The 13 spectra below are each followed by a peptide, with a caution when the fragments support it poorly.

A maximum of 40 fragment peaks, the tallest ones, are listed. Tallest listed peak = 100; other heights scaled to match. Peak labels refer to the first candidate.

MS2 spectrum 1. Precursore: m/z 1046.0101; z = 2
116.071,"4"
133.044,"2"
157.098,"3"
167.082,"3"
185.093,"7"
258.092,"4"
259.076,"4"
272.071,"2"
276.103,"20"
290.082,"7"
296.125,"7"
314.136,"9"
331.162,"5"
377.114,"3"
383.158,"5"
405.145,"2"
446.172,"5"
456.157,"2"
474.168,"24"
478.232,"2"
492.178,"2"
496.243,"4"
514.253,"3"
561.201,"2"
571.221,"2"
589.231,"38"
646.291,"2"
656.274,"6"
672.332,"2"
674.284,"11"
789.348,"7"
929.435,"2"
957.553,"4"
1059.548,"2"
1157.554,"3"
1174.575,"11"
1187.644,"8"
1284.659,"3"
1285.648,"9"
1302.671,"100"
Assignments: -
Top candidate: unidentified
Precursor neutral mass: 2090.006 Da

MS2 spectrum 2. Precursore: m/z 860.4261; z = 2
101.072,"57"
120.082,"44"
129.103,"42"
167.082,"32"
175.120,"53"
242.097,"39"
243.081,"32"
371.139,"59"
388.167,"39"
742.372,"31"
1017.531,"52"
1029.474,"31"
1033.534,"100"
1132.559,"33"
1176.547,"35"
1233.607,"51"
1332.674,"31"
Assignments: 371.139: b3-NH3 | 101.072: a1 | 175.120: y1 | 1017.531: y9 | 1233.607: y11 | 388.167: b3 | 242.097: b2-H2O | 1132.559: y10 | 243.081: b2-NH3 | 1332.674: y12
Top candidate: QMQVTDVQDNSISVR [0.90]
Formula: C69H118N22O27S
Error: +6.9 ppm
Intensity explained: 59%
Bonds covered: 5 of 14
Precursor neutral mass: 1718.838 Da
Termini: one end was not made by the enzyme

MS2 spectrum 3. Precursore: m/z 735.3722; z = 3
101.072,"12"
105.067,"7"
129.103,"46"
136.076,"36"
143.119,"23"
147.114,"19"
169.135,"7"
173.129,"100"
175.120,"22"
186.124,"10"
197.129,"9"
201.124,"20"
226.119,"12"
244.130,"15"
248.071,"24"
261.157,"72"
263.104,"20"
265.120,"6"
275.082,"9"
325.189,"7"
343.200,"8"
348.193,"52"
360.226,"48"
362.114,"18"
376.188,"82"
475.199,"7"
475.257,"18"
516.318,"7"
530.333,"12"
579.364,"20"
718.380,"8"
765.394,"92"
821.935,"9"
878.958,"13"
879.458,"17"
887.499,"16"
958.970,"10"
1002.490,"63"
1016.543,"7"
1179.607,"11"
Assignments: 173.129: a2 | 765.394: y13(2+) | 1002.490: y17(2+) | 175.120: y1 | 201.124: b2 | 362.114: int(SC[Carbamidomethyl]N) | 879.458: y15(2+)+i | 244.130: int(VSG) | 878.958: y15(2+) | 226.119: int(VSG-H2O) | 958.970: y16(2+) | 821.935: y14(2+) | 343.200: int(VVSG) | 475.199: int(SC[Carbamidomethyl]NI) | 325.189: int(NIP) | 516.318: y4
Top candidate: TVSC[Carbamidomethyl]NIPVVSGREC[Carbamidomethyl]EEVIR [0.90]
Formula: C90H154N28O32S2
Error: +10.1 ppm
Intensity explained: 42%
Bonds covered: 7 of 18
Precursor neutral mass: 2203.095 Da
Termini: one end was not made by the enzyme

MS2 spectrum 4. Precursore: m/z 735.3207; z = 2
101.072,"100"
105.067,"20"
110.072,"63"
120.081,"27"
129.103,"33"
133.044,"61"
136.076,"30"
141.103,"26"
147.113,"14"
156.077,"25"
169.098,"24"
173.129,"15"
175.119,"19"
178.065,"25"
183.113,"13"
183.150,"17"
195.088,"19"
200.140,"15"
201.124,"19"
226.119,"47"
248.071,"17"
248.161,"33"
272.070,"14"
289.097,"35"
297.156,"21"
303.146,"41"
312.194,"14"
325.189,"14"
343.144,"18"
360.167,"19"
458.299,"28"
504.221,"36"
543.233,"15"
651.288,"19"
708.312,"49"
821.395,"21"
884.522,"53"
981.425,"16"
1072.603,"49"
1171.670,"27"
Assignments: 101.072: Imm-Q | 110.072: Imm-H | 133.044: Imm-C(cam) | 708.312: y7 | 303.146: y2 | 504.221: y5 | 120.081: Imm-F | 821.395: y8 | 201.124: b2 | 651.288: y6 | 360.167: y3 | 343.144: b3-H2O | 981.425: y9 | 173.129: a2 | 183.113: b2-H2O
Top candidate: LSC[Carbamidomethyl]QC[Carbamidomethyl]LGFGSGHF [0.99]
Formula: C63H92N18O19S2
Error: +2.8 ppm
Intensity explained: 45%
Bonds covered: 8 of 12
Precursor neutral mass: 1468.627 Da
Termini: one end was not made by the enzyme

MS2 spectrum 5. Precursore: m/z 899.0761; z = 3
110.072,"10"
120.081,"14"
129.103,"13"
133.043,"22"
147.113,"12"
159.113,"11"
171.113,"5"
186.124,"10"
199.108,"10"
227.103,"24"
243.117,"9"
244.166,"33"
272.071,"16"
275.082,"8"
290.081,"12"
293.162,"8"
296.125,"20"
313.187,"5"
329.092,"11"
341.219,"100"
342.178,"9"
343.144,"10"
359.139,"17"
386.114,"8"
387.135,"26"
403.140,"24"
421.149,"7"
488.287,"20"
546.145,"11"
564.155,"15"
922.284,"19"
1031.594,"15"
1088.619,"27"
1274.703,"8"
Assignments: 341.219: y3 | 244.166: y2 | 1088.619: y10 | 387.135: int(C[Carbamidomethyl]PE) | 227.103: int(PE) | 133.043: Imm-C(cam) | 488.287: y4 | 922.284: b8 | 359.139: int(C[Carbamidomethyl]PT) | 272.071: b2-H2O | 1031.594: y9 | 564.155: b5 | 120.081: Imm-F | 129.103: y1-H2O | 147.113: y1 | 290.081: b2 | 546.145: b5-H2O | 329.092: b3-H2O | 199.108: int(PT) | 275.082: int(C[Carbamidomethyl]GG) | 386.114: b4-H2O | 171.113: y3(2+)
Top candidate: EC[Carbamidomethyl]GGC[Carbamidomethyl]PTC[Carbamidomethyl]PEC[Carbamidomethyl]LSVGPSVFIFPPK [0.90]
Formula: C117H179N29O36S4
Error: +4.2 ppm
Intensity explained: 77%
Bonds covered: 9 of 23
Precursor neutral mass: 2694.206 Da

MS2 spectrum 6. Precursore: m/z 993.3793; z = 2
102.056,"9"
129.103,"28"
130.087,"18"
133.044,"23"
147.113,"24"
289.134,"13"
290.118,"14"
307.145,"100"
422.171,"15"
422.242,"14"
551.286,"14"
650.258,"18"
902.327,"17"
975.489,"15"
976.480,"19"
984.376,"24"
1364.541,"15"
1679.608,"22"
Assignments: 307.145: y2 | 129.103: y1-H2O | 984.376: p-H2O(2+) | 147.113: y1 | 133.044: Imm-C(cam) | 1679.608: b15 | 130.087: y1-NH3 | 650.258: y5 | 902.327: y7 | 422.171: y3 | 1364.541: y11 | 290.118: y2-NH3 | 289.134: y2-H2O | 102.056: a1
Top candidate: ESSC[Carbamidomethyl]GTGYELTENNDC[Carbamidomethyl]K with a sodium ion in place of a proton (+21.982 Da); the site is not settled [0.40]
Precursor neutral mass: 1984.744 Da

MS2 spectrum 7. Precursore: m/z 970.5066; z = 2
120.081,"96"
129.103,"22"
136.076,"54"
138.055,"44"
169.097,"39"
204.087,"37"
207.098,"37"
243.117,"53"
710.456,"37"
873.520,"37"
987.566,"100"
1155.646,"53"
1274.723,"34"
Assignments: 987.566: b8 | 120.081: Imm-F | 136.076: Imm-Y | 1155.646: b10 | 169.097: int(PA) | 873.520: b7 | 710.456: b6 | 207.098: y2
Top candidate: VRVELLYNPAFC[Carbamidomethyl]SLATS [0.90]
Formula: C87H138N22O26S
Error: +5.8 ppm
Intensity explained: 70%
Bonds covered: 5 of 16
Precursor neutral mass: 1938.999 Da
Termini: one end was not made by the enzyme

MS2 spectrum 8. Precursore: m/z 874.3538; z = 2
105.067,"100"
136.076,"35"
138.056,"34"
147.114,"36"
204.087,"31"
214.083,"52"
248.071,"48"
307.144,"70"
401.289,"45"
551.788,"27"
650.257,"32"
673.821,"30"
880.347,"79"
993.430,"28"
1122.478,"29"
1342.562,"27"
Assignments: 880.347: y7 | 307.144: y2 | 248.071: b2 | 147.114: y1 | 136.076: Imm-Y | 650.257: y5 | 1122.478: y9 | 993.430: y8 | 1342.562: y11
Top candidate: SC[Carbamidomethyl]GTGYELTENNDC[Carbamidomethyl]K [0.99]
Formula: C68H106N20O30S2
Error: +6.0 ppm
Intensity explained: 55%
Bonds covered: 8 of 14
Precursor neutral mass: 1746.693 Da
Termini: one end was not made by the enzyme

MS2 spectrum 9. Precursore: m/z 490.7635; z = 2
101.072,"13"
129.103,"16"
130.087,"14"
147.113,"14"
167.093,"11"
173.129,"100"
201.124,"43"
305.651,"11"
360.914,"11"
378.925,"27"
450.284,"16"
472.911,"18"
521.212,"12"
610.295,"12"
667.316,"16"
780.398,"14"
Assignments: 173.129: a2 | 201.124: b2 | 129.103: y1-H2O | 667.316: y6 | 780.398: y7 | 147.113: y1 | 130.087: y1-NH3 | 610.295: y5 | 305.651: y5(2+)
Top candidate: TVIGPDGH[Carbamidomethyl]K [0.65]; TVIGPD[Carbamidomethyl]GHK [0.10]
These differ only in where the modification sits.
Precursor neutral mass: 979.512 Da

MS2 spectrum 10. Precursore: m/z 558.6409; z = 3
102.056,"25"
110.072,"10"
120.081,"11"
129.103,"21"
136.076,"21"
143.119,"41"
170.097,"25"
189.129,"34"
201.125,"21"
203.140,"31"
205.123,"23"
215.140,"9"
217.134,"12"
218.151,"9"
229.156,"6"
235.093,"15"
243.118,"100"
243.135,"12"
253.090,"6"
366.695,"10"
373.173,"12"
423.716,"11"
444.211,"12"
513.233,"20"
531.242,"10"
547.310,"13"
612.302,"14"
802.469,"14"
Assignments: 143.119: a1 | 102.056: Imm-E | 129.103: y1-H2O | 201.125: y2-NH3 | 513.233: b5-H2O | 802.469: y8 | 612.302: b6-H2O | 547.310: y5 | 373.173: b3 | 444.211: b4 | 531.242: b5 | 218.151: y2
Top candidate: [Carbamidomethyl]-LSDASVLEAALESLAK [0.30]; LSD[Carbamidomethyl]ASVLEAALESLAK [0.10]
These differ only in where the modification sits.
Precursor neutral mass: 1672.901 Da

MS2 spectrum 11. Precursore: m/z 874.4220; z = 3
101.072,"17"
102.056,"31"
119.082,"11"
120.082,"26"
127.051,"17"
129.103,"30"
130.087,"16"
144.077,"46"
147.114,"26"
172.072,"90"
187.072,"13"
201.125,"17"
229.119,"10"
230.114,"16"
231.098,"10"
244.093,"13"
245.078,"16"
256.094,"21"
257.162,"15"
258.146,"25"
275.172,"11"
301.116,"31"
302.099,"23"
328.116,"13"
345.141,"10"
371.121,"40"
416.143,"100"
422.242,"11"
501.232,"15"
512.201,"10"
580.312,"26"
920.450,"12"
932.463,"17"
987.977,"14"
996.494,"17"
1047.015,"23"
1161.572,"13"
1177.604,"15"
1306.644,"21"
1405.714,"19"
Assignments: 301.116: int(AGDG) | 102.056: Imm-E | 129.103: y1-H2O | 120.082: Imm-F | 147.114: y1 | 580.312: y5 | 258.146: y2-NH3 | 302.099: b3 | 1306.644: y12 | 1405.714: y13 | 932.463: y17(2+) | 101.072: Imm-Q | 996.494: y18(2+) | 130.087: y1-NH3 | 1177.604: y11 | 257.162: y2-H2O | 987.977: y18-NH3(2+) | 244.093: int(AGD) | 920.450: y9 | 422.242: y3 | 275.172: y2 | 345.141: int(QDT) | 512.201: b5-H2O
Top candidate: DGEDLPQDTELVETRPAGDGTFQK as its M+3 isotope [0.90]
Formula: C110H172N30O44
Intensity explained: 48%
Bonds covered: 11 of 23
Precursor neutral mass: 2620.244 Da (M+3 peak)

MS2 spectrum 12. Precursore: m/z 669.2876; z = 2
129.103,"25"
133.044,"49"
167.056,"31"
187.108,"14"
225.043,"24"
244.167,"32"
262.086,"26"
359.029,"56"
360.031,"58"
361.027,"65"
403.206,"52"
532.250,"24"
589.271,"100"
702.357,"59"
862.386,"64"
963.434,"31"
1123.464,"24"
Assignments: 589.271: y6 | 862.386: y8 | 702.357: y7 | 403.206: y4 | 133.044: Imm-C(cam) | 963.434: y9 | 262.086: int(C[Carbamidomethyl]T) | 1123.464: y10 | 532.250: y5 | 187.108: a2
Top candidate: VDC[Carbamidomethyl]TC[Carbamidomethyl]LGEGNGR [0.99]
Formula: C50H84N18O21S2
Error: +8.0 ppm
Intensity explained: 60%
Bonds covered: 7 of 11
Precursor neutral mass: 1336.561 Da
Termini: one end was not made by the enzyme

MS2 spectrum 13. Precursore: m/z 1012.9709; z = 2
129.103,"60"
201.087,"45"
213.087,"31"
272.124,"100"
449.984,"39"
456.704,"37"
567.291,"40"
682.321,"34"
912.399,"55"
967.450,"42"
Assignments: 272.124: b3 | 129.103: y1-H2O | 201.087: b2 | 967.450: y8 | 567.291: y4 | 682.321: y5
Top candidate: EAALVDMVNDGVEDLRC[Trioxidation]K [0.40]
Precursor neutral mass: 2023.927 Da

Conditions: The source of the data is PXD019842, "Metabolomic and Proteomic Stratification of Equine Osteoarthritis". The specimen is from Equus caballus. Cleaved with trypsin. The mass spectrometer was Q Exactive.